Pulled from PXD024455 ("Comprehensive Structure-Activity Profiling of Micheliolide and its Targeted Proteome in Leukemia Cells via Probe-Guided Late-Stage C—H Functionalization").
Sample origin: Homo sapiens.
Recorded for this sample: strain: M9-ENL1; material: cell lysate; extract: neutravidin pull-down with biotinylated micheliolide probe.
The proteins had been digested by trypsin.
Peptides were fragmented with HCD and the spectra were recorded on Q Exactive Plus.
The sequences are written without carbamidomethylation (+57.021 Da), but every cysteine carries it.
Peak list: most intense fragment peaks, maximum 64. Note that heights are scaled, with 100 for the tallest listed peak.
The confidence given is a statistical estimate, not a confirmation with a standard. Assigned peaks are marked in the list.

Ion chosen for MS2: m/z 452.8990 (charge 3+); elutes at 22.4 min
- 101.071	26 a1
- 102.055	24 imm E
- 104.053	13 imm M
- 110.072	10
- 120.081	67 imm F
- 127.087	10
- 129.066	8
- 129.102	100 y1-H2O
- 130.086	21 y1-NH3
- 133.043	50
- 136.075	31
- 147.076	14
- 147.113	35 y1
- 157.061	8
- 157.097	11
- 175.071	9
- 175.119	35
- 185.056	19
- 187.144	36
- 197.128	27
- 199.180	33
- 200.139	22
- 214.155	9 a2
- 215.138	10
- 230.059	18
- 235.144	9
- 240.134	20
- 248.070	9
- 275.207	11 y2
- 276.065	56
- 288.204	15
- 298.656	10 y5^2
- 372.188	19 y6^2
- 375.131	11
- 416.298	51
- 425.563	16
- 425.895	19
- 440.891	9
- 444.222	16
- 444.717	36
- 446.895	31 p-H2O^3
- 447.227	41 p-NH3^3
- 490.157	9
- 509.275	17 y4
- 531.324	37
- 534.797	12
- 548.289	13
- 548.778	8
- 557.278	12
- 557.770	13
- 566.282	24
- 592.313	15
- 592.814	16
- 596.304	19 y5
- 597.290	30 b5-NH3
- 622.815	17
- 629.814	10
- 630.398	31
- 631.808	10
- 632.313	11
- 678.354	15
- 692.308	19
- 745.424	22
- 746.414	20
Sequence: QLEKDFSSM(ox)KK, 99%
PTMs: oxidation on M9
Elemental formula: C58H97N15O20S
Calculated monoisotopic mass: 1355.6755 Da
Mass error: -0.2 ppm
Matched intensity: 34%
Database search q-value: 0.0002
Protein match: Large ribosomal subunit protein uL3 (RPL3, P39023)